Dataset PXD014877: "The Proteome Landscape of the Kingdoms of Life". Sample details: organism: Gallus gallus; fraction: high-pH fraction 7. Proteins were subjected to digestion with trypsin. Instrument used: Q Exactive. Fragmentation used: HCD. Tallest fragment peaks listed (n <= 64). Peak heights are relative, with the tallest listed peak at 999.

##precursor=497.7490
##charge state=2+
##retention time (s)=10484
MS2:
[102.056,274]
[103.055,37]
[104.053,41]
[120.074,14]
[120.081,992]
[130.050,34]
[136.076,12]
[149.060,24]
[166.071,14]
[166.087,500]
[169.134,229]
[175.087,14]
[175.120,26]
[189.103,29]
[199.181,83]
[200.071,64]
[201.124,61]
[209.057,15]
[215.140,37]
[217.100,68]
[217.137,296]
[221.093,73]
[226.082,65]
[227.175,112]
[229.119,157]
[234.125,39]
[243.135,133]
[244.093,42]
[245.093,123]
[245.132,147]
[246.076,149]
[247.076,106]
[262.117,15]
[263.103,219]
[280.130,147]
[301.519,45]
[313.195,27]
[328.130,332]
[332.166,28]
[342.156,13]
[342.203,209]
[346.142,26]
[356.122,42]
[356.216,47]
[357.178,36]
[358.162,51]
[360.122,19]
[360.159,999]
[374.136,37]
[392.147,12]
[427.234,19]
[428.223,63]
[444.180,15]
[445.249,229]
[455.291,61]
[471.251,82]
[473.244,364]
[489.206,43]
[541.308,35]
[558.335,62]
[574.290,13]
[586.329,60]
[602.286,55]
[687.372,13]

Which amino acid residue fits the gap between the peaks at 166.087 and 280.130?
The spacing of 114.043 matches asparagine (N), whose residue mass is 114.043.

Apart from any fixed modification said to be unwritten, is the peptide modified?
Nope.

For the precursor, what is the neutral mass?
993.483 Da. Working: subtract the proton mass 1.00728 from the m/z, then multiply by 2.

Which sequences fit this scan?
IMDLLENF
Probability: 0.99

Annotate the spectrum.
imm(E) (102.056), imm(M) (104.053), imm(F) (120.081), y1 (166.087), int(LL-CO) (199.181), int(DL-CO) (201.124), int(LE-CO) (215.140), a2 (217.137), int(EN-H2O) (226.082), int(LL) (227.175), int(DL) (229.119), int(LE) (243.135), int(EN) (244.093), b2 (245.132), int(MD) (247.076), y2-H2O (262.117), y2-NH3 (263.103), y2 (280.130), a3 (332.166), int(DLL) (342.203), int(LLE) (356.216), int(LEN) (357.178), b3 (360.159), y3-NH3 (392.147), a4 (445.249), b4 (473.244), a5 (558.335), b5 (586.329)

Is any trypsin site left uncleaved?
No.